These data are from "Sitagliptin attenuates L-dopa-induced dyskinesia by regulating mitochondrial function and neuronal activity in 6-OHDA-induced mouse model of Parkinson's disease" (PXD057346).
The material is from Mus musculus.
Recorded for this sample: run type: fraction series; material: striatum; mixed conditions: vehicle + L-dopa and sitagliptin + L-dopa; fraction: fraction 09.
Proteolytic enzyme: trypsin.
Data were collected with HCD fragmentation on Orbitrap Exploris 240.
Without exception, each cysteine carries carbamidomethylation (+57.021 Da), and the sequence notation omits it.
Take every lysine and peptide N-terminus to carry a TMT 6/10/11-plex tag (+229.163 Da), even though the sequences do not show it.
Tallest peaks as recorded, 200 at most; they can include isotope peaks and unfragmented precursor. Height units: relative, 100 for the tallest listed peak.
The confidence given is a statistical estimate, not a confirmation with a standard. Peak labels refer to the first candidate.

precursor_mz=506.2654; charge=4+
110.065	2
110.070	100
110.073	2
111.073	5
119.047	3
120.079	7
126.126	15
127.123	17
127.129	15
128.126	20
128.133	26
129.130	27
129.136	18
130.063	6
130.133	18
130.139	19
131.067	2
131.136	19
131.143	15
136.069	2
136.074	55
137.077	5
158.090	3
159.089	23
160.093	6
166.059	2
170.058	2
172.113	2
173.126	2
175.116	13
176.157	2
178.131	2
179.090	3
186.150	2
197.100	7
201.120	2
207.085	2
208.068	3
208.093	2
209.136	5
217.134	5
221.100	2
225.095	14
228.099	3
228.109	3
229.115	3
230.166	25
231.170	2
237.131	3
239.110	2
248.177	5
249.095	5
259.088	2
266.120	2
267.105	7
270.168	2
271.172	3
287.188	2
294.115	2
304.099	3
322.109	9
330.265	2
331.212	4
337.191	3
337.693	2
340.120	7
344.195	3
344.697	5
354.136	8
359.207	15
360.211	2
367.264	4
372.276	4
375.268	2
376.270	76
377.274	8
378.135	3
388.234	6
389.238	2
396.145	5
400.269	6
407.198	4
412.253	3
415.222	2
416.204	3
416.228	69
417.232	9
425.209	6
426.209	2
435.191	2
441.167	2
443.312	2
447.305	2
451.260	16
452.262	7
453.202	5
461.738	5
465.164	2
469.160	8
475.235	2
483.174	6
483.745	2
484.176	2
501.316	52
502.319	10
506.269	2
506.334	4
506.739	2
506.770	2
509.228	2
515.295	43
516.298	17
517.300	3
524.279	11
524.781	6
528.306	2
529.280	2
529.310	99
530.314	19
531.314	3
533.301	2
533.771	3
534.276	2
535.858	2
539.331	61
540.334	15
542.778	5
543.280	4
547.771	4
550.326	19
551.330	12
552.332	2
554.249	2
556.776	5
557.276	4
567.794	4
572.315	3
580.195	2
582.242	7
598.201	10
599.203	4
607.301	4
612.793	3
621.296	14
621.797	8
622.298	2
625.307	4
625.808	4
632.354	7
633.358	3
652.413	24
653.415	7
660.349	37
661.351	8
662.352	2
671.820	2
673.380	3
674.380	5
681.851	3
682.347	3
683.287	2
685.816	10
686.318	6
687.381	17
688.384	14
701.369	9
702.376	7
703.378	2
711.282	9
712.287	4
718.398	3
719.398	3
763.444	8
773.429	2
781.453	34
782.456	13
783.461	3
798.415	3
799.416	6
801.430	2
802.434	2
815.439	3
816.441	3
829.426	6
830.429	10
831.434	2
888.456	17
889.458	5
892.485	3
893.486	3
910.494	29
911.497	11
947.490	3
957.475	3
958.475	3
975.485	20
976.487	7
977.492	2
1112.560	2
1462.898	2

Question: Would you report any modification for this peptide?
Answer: Nope.

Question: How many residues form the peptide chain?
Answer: Residues: 13.

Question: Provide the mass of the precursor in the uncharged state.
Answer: Applying (m/z − 1.00728) × 4 yields 2021.032 Da.

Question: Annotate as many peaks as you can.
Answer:
- 376.270: y1 +K
- 539.331: y2 +Y
- 270.168: y2++
- 652.413: y3 +L
- 781.453: y4 +E
- 910.494: y5 +E
- 524.279: y6++ +H
- 567.794: y7++ +S
- 625.307: y8++ +D
- 681.851: y9++ +L
- 359.207: b1 +E
- 416.228: b2 +G
- 529.310: b3 +L
- 660.349: b4 +M
- 773.429: b5 +L
- 888.456: b6 +D
- 975.485: b7 +S
- 556.776: b8++ +H
- 621.296: b9++ +E
- 685.816: b10++ +E
- 763.444: y4-H2O
- 892.485: y5-H2O
- 957.475: b7-H2O
- 547.771: b8-H2O++
- 331.212: a1
- 388.234: a2
- 501.316: a3
- 632.354: a4
- 947.490: a7
- 197.100: int SH-CO
- 201.120: int LD-CO
- 207.085: int SH-H2O
- 225.095: int SH
- 229.115: int LD
- 239.110: int HE-CO
- 249.095: int HE-H2O
- 259.088: int EE
- 267.105: int HE
- 322.109: int DSH-H2O
- 340.120: int DSH
- 354.136: int SHE
- 378.135: int HEE-H2O
- 396.145: int HEE
- 453.202: int LDSH
- 469.160: int DSHE
- 483.174: int SHEE
- 509.228: int HEEL
- 110.070: imm H
- 136.074: imm Y
- 230.166: tag ion
- 126.126: reporter ion
- 127.123: reporter ion
- 127.129: reporter ion
- 128.126: reporter ion
- 128.133: reporter ion
- 129.130: reporter ion
- 129.136: reporter ion
- 130.133: reporter ion
- 130.139: reporter ion
- 131.136: reporter ion
- 131.143: reporter ion
- 111.073: imm H 13C
- 137.077: imm Y 13C
- 231.170: tag ion 13C
- 360.211: b1 13C
- 377.274: y1 13C
- 389.238: a2 13C
- 417.232: b2 13C
- 484.176: int SHEE 13C
- 502.319: a3 13C
- 524.781: y6++ 13C
- 530.314: b3 13C
- 531.314: b3 13C2
- 540.334: y2 13C
- 557.276: b8++ 13C
- 621.797: b9++ 13C
- 622.298: b9++ 13C2
- 625.808: y8++ 13C
- 633.358: a4 13C
- 653.415: y3 13C
- 661.351: b4 13C
- 662.352: b4 13C2
- 682.347: y9++ 13C
- 686.318: b10++ 13C
- 782.456: y4 13C
- 783.461: y4 13C2
- 889.458: b6 13C
- 911.497: y5 13C
- 958.475: b7-H2O 13C
- 976.487: b7 13C
- 977.492: b7 13C2

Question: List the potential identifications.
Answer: EGLMLDSHEELYK
Reliability: 0.99
Likely also present: GIDWQHVYLR (3+), giving y1 175.116, b2 400.269, y3 451.260, b3 515.295, y4 550.326, y5 687.381, b4 701.369, y6 815.439, b5 829.426